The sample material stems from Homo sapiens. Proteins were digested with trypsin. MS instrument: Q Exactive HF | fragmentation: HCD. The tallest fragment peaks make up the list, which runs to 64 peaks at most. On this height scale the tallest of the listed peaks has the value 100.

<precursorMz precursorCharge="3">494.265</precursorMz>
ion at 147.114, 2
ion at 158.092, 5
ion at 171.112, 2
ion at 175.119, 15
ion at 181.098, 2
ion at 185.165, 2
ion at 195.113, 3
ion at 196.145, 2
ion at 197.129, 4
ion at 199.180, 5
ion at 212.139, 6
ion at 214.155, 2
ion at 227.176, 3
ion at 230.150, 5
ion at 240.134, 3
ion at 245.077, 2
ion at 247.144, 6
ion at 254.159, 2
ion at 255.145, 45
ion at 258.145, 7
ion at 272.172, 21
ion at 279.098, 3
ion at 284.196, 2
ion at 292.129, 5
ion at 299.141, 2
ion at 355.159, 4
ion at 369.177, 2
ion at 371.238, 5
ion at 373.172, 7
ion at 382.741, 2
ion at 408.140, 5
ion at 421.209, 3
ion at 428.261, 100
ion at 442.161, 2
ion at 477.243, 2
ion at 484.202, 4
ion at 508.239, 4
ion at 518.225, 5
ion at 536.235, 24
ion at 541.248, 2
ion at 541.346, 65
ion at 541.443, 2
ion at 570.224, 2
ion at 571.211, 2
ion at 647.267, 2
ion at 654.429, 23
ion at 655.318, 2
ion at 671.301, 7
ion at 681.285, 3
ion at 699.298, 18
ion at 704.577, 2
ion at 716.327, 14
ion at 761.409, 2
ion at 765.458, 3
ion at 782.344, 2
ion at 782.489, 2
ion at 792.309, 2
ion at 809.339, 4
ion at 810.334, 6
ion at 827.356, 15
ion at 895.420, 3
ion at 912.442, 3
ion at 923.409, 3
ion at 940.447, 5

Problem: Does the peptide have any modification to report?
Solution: No, none.

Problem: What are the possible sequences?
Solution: KEDYYQILGVPR - very strong

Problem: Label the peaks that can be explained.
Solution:
| m/z | ion |
|---|---|
| 175.119 | y1 |
| 272.172 | y2 |
| 371.238 | y3 |
| 428.261 | y4 |
| 541.346 | y5 |
| 654.429 | y6 |
| 782.489 | y7 |
| 258.145 | b2 |
| 373.172 | b3 |
| 536.235 | b4 |
| 699.298 | b5 |
| 827.356 | b6 |
| 940.447 | b7 |
| 158.092 | y1-NH3 |
| 254.159 | y2-H2O |
| 255.145 | y2-NH3 |
| 765.458 | y7-NH3 |
| 240.134 | b2-H2O |
| 355.159 | b3-H2O |
| 518.225 | b4-H2O |
| 681.285 | b5-H2O |
| 809.339 | b6-H2O |
| 810.334 | b6-NH3 |
| 923.409 | b7-NH3 |
| 230.150 | a2 |
| 508.239 | a4 |
| 671.301 | a5 |
| 912.442 | a7 |
| 171.112 | int LG |
| 197.129 | int VP |
| 199.180 | int IL-CO |
| 227.176 | int IL |
| 245.077 | int ED |
| 279.098 | int DY |
| 284.196 | int ILG |
| 292.129 | int YQ |
| 408.140 | int EDY |
| 442.161 | int DYY |

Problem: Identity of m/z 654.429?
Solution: m/z 654.429 is assigned as y6, that is, the last 6 residues (ILGVPR), charge 1+.

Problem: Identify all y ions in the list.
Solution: y1, y2, y3, y4, y5, y6 and y7.

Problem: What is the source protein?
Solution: DnaJ homolog subfamily A member 3, mitochondrial (DNAJA3, Q96EY1), residues 91 to 102.

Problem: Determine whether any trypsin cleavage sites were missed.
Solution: 1, C-terminal to K1.